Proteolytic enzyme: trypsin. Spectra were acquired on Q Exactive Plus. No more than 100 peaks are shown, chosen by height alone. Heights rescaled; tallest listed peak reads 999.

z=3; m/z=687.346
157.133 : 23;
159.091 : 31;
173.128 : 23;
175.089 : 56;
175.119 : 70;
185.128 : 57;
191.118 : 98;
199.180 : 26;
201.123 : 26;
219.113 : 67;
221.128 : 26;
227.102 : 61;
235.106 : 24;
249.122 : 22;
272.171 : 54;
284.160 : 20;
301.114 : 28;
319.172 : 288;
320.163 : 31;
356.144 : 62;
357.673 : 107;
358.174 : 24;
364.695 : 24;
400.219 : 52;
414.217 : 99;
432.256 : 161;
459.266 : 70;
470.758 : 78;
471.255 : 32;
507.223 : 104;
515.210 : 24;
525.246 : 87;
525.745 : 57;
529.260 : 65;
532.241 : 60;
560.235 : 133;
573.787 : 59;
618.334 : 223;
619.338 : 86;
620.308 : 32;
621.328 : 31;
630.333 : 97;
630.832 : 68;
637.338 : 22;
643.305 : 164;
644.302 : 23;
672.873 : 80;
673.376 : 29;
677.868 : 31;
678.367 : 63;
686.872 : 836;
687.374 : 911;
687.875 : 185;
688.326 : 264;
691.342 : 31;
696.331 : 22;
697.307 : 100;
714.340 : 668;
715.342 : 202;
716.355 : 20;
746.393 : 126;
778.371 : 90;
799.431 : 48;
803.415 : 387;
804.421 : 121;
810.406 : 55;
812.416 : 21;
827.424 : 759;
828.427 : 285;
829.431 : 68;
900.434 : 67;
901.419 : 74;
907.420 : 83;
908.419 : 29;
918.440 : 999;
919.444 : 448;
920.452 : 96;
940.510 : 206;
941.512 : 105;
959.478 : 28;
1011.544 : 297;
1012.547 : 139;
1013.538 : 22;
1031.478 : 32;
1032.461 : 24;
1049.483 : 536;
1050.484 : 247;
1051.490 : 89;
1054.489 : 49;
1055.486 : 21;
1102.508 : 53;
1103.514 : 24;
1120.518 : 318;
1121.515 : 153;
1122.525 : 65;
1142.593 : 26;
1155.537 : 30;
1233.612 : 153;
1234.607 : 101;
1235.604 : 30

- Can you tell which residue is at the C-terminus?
  R (arginine).

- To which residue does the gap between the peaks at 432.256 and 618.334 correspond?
  The step is 186.078; tryptophan (W) has residue mass 186.079 and matches it.

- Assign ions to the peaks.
  y1 at 175.119, y3 at 319.172, y4 at 432.256, y5 at 618.334, y6 at 746.393, y7 at 803.415, y8 at 918.440, y9 at 1049.483, y9²⁺ at 525.246, y10 at 1120.518, y11 at 1233.612, b4 at 400.219, b5 at 529.260, b6 at 643.305, b7 at 714.340, b7²⁺ at 357.673, b8 at 827.424, b8²⁺ at 414.217, b9 at 940.510, b9²⁺ at 470.758, b10 at 1011.544, b11 at 1142.593, y6-H2O²⁺ at 364.695, y8-H2O at 900.434, y8-NH3 at 901.419, y9-H2O at 1031.478, y9-NH3 at 1032.461, y10-H2O at 1102.508, b7-H2O at 696.331, b8-NH3 at 810.406, b12-H2O²⁺ at 620.308, a8 at 799.431, int AI-CO at 157.133, int AI at 185.128, int N[+0.9840]GQ at 301.114, imm. W at 159.091, b7²⁺ M+1 at 358.174, y9²⁺ M+1 at 525.745, y5 M+1 at 619.338, b6 M+1 at 644.302, b7 M+1 at 715.342, y7 M+1 at 804.421, b8 M+1 at 828.427, b8 M+2 at 829.431, y8 M+1 at 919.444, y8 M+2 at 920.452, b9 M+1 at 941.512, b10 M+1 at 1012.547, y9 M+1 at 1050.484, y9 M+2 at 1051.490, y10-H2O M+1 at 1103.514, y10 M+1 at 1121.515, y10 M+2 at 1122.525, y11 M+1 at 1234.607, y11 M+2 at 1235.604

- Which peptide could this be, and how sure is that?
  KAEAENAILAMN[+0.9840]GQWLGSR, probability 99%

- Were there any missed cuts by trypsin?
  The enzyme failed to cut after K1, giving a count of 1.

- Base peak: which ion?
  Ion y8 is the peak at m/z 918.440: the last 8 residues (NGQWLGSR), charge 1+.

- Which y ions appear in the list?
  y1, y3, y4, y5, y6, y7, y8, y9, y10 and y11.